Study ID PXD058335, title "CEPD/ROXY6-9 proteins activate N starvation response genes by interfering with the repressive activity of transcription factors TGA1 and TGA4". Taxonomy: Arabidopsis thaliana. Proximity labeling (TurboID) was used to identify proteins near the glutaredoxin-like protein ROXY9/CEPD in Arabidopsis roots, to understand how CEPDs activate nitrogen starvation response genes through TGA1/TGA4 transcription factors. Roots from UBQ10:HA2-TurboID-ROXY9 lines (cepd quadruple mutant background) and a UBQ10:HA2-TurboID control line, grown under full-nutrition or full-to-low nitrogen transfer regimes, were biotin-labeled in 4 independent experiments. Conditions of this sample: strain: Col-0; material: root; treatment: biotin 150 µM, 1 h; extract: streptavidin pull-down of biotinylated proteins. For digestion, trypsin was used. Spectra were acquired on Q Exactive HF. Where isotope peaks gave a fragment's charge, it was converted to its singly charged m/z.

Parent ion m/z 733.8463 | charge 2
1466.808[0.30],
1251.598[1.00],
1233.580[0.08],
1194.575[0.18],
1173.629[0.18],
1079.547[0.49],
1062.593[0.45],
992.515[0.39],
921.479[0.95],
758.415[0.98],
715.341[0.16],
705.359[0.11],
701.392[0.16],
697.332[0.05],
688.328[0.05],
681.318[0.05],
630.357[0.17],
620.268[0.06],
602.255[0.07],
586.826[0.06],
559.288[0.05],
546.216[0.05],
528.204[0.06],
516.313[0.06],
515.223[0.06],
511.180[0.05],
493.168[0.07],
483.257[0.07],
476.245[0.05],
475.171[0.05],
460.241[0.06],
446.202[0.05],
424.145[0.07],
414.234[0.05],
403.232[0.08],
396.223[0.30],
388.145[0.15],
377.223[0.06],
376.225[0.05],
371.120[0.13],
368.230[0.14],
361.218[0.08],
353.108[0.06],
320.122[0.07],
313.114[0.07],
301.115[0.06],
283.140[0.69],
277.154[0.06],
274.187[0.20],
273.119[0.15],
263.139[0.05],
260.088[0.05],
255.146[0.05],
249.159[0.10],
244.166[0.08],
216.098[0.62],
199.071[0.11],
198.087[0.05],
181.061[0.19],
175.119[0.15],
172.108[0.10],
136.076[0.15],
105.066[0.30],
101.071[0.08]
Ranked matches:
  SQGDSAYGANLEVR - 99%
Modifications: none
Precursor mass error: -1.2 ppm
Intensity explained: 59%
Bond coverage: 12 of 13
Observed mass: 1465.678 Da
Peak identities:
175.119 → y1+
274.187 → y2+
403.232 → y3+
516.313 → y4+
630.357 → y5+
701.392 → y6+
758.415 → y7+
921.479 → y8+
992.515 → y9+
1079.547 → y10+
1194.575 → y11+
1251.598 → y12+
216.098 → b2+
273.119 → b3+
388.145 → b4+
546.216 → b6+
1233.580 → y12-H2O+
198.087 → b2-H2O+
199.071 → b2-NH3+
371.120 → b4-NH3+
528.204 → b6-H2O+
260.088 → internal-GDS
301.115 → internal-QGD
101.071 → imm Q
136.076 → imm Y